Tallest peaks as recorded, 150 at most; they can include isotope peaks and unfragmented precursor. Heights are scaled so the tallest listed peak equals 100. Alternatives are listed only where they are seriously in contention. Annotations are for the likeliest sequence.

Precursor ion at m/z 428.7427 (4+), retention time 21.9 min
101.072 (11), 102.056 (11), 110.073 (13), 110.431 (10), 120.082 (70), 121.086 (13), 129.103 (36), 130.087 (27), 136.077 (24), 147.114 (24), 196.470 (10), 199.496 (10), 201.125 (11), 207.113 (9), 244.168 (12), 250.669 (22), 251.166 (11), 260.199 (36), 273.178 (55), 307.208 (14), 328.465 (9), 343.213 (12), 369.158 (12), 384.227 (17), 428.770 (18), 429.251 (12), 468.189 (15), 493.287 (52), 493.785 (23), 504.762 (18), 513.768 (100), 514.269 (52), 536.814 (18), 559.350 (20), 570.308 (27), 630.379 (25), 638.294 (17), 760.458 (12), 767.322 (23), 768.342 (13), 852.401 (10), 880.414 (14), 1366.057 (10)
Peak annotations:
| m/z | ion |
|---|---|
| 102.06 | imm. E |
| 110.07 | imm. H |
| 120.08 | imm. F |
| 121.09 | imm. F M+1 |
| 129.10 | y1-H2O |
| 130.09 | y1-NH3 |
| 147.11 | y1 |
| 201.13 | int(TV) |
| 260.20 | y2 |
| 384.23 | y7^2+ |
| 504.76 | y10-H2O^2+ |
| 513.77 | y10^2+ |
| 514.27 | y10^2+ M+1 |
| 559.35 | y5 |
| 570.31 | y11^2+ |
Proposed peptide: PKTVFLGSDHAGLELK (90%)
Mods: none
Molecular formula: C78H126N20O23
Calculated mass: 1710.9305 Da
Mass error: +6.5 ppm
Share of listed intensity explained: 50%
Protein: Ribose 5-phosphate isomerase B (rpiB, A0A4P6I1B0)
Observed mass: 1710.942 Da
Order not fixed by the main ion series: P1-F5, G7-D9, H10-A11, G12-E14

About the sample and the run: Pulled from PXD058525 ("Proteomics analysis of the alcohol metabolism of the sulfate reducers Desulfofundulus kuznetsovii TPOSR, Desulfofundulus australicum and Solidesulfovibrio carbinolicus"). Sample details: material: cells; genotype: wild type; treatment: electron donor: ethanol; dose: 20 mM; medium: sulfate basal medium with cobalt and vitamin B12; time: mid-exponential phase. The digesting enzyme was trypsin. The measurements used Orbitrap Exploris 480 as the mass spectrometer and HCD for fragmentation.